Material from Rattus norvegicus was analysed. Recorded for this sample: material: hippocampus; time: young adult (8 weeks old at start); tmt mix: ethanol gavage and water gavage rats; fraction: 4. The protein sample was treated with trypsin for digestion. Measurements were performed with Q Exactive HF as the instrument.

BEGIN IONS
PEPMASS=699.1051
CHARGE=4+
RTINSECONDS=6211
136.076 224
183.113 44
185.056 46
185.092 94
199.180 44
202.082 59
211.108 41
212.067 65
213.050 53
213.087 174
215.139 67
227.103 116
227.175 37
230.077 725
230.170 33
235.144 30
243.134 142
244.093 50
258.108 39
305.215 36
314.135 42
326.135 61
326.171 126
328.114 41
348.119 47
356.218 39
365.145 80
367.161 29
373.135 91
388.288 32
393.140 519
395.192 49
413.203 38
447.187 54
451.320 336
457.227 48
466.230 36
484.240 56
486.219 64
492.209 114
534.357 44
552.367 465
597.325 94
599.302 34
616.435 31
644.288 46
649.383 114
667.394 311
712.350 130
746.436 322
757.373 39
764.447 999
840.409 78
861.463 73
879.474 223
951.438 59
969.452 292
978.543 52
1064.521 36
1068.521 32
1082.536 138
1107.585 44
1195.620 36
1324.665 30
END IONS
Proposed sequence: DNYVPEVSALDQEIIEVDPDTK(+304.21) [fairly confident]
Molecular formula: C116[13C]7H194N26[15N]2O45; Calculated mass: 2792.3928 Da; Explained intensity: 81%; Bond coverage: 10 of 21; Stretches of unproven order: D1-N2, P5-I15
Labelled peaks:
ion	m/z
imm Y	136.076
internal DP-CO	185.092
internal II-CO	199.180
a2	202.082
b2-H2O	212.067
b2-NH3	213.050
internal DP	213.087
internal EI-CO	215.139
internal PE	227.103
internal II	227.175
b2	230.077
internal EI	243.134
internal DQ	244.093
internal QE	258.108
cleaved tag	305.215
internal PDT	314.135
internal VPE	326.171
internal DPD	328.114
internal EII	356.218
a3	365.145
internal DQE	373.135
b3	393.140
internal PEVS	413.203
y1	451.320
internal IEVD	457.227
internal PEVSA	484.240
internal LDQE	486.219
b4	492.209
y2-H2O	534.357
y2	552.367
internal PEVSAL	597.325
y3-H2O	649.383
y3	667.394
y4-H2O	746.436
y4	764.447
y5-H2O	861.463
y5	879.474
y6	978.543
y7	1107.585